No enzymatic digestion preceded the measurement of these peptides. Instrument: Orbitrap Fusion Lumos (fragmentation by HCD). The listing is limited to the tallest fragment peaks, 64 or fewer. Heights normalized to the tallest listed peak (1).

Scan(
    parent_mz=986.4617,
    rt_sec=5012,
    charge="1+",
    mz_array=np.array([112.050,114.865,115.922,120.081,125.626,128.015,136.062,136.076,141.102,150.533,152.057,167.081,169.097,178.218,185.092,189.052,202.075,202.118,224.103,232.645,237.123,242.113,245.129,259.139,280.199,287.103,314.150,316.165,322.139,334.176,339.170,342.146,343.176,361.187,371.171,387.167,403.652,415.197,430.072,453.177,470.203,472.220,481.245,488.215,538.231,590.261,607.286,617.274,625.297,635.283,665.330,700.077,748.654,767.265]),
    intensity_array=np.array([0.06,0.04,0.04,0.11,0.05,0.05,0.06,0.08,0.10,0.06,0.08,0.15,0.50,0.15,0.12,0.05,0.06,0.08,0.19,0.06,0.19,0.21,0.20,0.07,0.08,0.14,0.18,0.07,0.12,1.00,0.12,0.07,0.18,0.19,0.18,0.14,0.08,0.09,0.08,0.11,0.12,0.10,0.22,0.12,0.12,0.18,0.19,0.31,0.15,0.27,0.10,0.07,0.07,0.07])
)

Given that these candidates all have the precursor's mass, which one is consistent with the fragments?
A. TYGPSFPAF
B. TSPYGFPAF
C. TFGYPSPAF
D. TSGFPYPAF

A, that is, TYGPSFPAF. Matched b and y ions: 5 for A, 3 for B, 2 for C and 2 for D.

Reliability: 99%
Labelled peaks: y2 237.123, y3 334.176, y4 481.245, y6 665.330, b3 322.139, y3-18 316.165, b5-18 488.215, b6-18 635.283, int. GPS-18 224.103, int. GPS 242.113, imm. F 120.081, imm. Y 136.076